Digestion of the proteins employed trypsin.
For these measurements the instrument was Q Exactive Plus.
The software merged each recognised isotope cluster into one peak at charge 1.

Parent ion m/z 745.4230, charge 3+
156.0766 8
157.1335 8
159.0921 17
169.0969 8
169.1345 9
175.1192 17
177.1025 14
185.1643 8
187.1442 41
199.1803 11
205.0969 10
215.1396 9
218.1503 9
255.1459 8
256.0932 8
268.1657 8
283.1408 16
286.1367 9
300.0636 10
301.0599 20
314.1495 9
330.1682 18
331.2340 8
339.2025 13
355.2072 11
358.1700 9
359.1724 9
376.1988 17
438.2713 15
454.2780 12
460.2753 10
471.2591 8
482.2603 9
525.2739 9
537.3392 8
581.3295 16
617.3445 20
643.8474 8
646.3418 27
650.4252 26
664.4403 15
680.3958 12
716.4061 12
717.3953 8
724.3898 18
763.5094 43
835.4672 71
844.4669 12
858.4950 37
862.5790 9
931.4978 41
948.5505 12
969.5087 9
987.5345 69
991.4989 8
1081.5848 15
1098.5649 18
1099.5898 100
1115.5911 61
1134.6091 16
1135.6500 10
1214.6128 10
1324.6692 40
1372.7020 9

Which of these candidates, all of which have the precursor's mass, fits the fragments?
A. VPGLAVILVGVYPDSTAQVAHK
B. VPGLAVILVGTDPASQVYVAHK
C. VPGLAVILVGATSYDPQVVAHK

VPGLAVILVGTDPASQVYVAHK, option B.

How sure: 0.98
Annotated peaks: a2 at 169.1345; PGL internal at 268.1657; PGLA internal at 339.2025; y3 at 355.2072; b5 at 438.2713; y4 at 454.2780; b6 at 537.3392; y5 at 617.3445; b7 at 650.4252; y6 at 716.4061; b8 at 763.5094; y7 at 844.4669; b9 at 862.5790; y8 at 931.4978; y10-H2O at 1081.5848; y10 at 1099.5898; y11 at 1214.6128; y13 at 1372.7020